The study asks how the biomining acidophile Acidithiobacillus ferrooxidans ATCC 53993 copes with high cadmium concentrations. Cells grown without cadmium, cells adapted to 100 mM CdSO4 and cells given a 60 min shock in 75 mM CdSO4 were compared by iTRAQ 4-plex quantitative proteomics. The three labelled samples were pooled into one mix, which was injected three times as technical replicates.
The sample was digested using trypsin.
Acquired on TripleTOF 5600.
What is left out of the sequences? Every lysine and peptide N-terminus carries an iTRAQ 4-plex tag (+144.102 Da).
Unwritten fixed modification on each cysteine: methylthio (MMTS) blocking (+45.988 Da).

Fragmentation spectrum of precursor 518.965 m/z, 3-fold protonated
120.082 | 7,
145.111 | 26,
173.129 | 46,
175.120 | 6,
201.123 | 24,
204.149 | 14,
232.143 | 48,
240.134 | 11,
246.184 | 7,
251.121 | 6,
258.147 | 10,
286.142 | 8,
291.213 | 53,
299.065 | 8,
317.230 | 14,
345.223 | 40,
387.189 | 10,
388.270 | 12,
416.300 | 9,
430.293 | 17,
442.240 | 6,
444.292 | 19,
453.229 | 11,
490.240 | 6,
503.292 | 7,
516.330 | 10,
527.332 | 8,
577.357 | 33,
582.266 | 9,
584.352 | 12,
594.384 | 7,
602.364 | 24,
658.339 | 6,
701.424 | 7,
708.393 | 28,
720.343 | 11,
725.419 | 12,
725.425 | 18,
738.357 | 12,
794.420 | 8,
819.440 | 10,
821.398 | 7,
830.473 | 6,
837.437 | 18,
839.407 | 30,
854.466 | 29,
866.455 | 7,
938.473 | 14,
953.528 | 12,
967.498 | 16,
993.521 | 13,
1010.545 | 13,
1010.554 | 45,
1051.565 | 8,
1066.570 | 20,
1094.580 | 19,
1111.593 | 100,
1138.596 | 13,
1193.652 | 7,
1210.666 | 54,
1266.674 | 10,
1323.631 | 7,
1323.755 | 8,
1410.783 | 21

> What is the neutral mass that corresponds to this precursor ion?
A neutral mass of 1553.873 Da follows from (m/z − 1.00728) × 3.

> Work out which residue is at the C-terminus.
Lysine, K.

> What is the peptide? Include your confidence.
1. SIVTGVEMFRK (99%)

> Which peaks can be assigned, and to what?
120.082 = immonium F, 173.129 = internal VT-CO, 201.123 = internal VT, 204.149 = a1, 232.143 = b1, 291.213 = y1, 317.230 = a2, 345.223 = b2, 387.189 = internal TGVE, 416.300 = a3, 430.293 = y2-NH3, 444.292 = b3, 527.332 = b4-H2O, 577.357 = y3-NH3, 584.352 = b5-H2O, 594.384 = y3, 602.364 = b5, 701.424 = b6, 708.393 = y4-NH3, 725.425 = y4, 830.473 = b7, 837.437 = y5-NH3, 854.466 = y5, 953.528 = y6, 993.521 = y7-NH3, 1010.554 = y7, 1094.580 = y8-NH3, 1111.593 = y8, 1193.652 = y9-NH3, 1210.666 = y9, 1323.755 = y10

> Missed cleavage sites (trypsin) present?
Yes, 1; the enzyme did not cut after R10.